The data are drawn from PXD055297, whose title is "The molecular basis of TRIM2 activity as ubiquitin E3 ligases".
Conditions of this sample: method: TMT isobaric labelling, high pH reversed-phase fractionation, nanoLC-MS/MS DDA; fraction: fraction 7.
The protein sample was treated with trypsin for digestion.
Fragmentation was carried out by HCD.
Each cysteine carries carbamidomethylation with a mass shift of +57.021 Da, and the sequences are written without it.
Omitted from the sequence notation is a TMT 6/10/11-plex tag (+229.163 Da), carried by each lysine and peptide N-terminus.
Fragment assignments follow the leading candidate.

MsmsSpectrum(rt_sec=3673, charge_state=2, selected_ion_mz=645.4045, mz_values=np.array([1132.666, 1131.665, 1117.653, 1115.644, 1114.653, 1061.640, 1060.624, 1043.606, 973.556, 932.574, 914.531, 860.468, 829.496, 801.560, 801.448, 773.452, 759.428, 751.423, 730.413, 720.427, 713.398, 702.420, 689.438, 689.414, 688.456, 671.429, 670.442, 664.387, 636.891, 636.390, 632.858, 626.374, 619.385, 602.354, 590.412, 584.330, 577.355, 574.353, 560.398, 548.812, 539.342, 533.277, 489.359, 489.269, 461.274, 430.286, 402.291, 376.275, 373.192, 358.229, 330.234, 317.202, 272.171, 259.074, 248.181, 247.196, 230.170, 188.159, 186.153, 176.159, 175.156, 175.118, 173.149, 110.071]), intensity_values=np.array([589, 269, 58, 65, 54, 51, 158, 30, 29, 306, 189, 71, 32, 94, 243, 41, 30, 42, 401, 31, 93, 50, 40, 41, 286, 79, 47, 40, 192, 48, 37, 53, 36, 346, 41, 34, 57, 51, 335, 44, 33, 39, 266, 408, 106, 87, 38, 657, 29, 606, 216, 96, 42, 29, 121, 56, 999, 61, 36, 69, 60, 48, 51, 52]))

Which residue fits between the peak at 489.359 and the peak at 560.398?
The gap comes to 71.039. The residue that fits is alanine (A), residue mass 71.037.

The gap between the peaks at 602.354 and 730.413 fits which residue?
Gap: 128.059 | Match: glutamine (Q) | Residue mass: 128.059

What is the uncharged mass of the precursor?
With 1.00728 as the proton mass, (m/z − 1.00728) × 2 = 1288.794 Da.

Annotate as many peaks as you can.
- cleaved tag, 230.17
- y1, 376.28
- b1, 358.23
- b2, 489.27
- b4, 730.41
- b3, 602.35
- y3, 560.40
- y6, 932.57
- y4, 688.46
- y2, 489.36
- b5, 801.45
- a1, 330.23
- parent-NH3^2, 636.89
- b6, 914.53
- a2, 461.27
- y4-NH3, 671.43
- a3, 574.35
- a4, 702.42
- y4-H2O, 670.44
- a5, 773.45
- int MLQ, 373.19

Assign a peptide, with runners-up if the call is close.
QMLQALK
Posterior probability: 98%
Not ruled out: none found

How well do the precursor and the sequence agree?
The m/z calculates to 645.4044, so the error is +0.1 ppm.

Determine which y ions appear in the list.
y1, y2, y3, y4 and y6.